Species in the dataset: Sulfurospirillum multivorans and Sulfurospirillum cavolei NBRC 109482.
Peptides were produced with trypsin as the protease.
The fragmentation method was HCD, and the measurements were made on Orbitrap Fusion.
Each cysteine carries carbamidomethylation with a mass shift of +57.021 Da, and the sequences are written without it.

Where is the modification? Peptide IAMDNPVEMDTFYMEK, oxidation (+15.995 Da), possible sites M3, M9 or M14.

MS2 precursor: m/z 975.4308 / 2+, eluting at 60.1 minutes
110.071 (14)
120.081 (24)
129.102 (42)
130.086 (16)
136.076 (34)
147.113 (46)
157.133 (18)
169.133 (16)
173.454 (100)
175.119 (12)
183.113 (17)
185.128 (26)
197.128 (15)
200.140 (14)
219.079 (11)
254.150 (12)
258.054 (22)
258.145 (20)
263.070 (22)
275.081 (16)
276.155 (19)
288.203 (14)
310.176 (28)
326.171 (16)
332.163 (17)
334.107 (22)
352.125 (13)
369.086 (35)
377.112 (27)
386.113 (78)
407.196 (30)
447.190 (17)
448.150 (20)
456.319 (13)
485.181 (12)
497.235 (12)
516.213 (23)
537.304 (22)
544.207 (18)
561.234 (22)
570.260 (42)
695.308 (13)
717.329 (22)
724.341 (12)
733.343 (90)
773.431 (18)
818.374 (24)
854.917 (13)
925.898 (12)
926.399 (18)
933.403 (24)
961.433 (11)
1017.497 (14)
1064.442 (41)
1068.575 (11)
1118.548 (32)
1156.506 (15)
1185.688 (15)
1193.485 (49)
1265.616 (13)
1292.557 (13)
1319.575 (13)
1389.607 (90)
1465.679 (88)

The site that agrees with y8 at 1064.442, y9 at 1193.485 and y11 at 1389.607 is M3 and not M9. The fragment evidence, y4 at 570.260, y9 at 1193.485 and y11 at 1389.607, agrees with M3 but not with M14. Position of the modification: M3. Written out: IAM[Oxidation]DNPVEMDTFYMEK.

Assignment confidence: highly likely
Labelled peaks: 120.081 [imm. F] | 129.102 [y1-H2O] | 130.086 [y1-NH3] | 136.076 [imm. Y] | 147.113 [y1] | 157.133 [a2] | 185.128 [b2] | 258.145 [y2-H2O] | 276.155 [y2] | 326.171 [PVE internal] | 332.163 [b3] | 334.107 [AM[Oxidation]D internal] | 377.112 [M[Oxidation]DN internal] | 407.196 [y3] | 447.190 [b4] | 448.150 [AM[Oxidation]DN internal] | 497.235 [b5-CH4SO] | 544.207 [b5-NH3] | 561.234 [b5] | 570.260 [y4] | 695.308 [y11++] | 717.329 [y5] | 818.374 [y6] | 933.403 [y7] | 1064.442 [y8] | 1193.485 [y9] | 1292.557 [y10] | 1389.607 [y11]